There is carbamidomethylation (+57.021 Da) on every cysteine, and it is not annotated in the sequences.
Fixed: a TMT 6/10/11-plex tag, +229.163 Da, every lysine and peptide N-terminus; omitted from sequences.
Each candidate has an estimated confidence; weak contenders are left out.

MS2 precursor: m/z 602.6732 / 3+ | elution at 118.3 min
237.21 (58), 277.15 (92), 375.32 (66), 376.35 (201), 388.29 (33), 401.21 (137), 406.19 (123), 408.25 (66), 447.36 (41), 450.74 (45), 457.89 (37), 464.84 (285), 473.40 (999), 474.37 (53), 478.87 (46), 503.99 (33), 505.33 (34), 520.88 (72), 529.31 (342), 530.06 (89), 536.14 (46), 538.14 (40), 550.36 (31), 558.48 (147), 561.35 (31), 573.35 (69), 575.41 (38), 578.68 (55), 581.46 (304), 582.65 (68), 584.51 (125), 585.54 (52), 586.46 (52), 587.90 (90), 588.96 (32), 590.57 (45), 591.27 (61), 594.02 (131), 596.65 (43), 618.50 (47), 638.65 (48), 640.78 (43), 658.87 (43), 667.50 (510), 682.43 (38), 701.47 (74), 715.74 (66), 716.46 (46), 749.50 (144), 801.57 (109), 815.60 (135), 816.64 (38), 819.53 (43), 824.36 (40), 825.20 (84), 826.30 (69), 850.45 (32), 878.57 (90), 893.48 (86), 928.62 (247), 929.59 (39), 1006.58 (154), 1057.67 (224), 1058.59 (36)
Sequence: TEIQNIEFEPK, probability 99%
Modifications: only the fixed ones; Share of listed intensity explained: 59%; Protein match: E3 ubiquitin-protein ligase SHPRH (SHPRH, Q149N8); Taxon: Homo sapiens
Explained peaks: 376.35: y(1) +K, 473.40: y(2) +P, 237.21: y(2)²⁺, 749.50: y(4) +FE, 375.32: y(4)²⁺, 878.57: y(5) +E, 573.35: b(3) +TEI, 701.47: b(4) +Q, 815.60: b(5) +N, 408.25: b(5)²⁺, 928.62: b(6) +I, 464.84: b(6)²⁺, 1057.67: b(7) +E, 529.31: b(7)²⁺, 667.50: b(9)²⁺ +FE, 584.51: y(3)-H2O, 594.02: b(8)-H2O²⁺, 474.37: y(2) isotope, 585.54: y(3)-H2O isotope, 816.64: b(5) isotope, 929.59: b(6) isotope, 1058.59: b(7) isotope

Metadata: Sample: Homo sapiens. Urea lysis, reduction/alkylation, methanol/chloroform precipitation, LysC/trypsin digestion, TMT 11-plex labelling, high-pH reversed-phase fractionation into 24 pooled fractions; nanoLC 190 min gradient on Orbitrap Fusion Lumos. Sample details: run type: fraction series; strain: Jurkat; material: cells; health: T-cell acute lymphoblastic leukemia cell line; time: 4 hours; tmt channels: vehicle (DMSO) x3, ALV1 1 µM, ALV2 1 µM; fraction: 21. The digesting enzyme was trypsin. Fragmentation by CID; spectra measured on Orbitrap Fusion Lumos. Fragment tolerance: 0.5 m/z.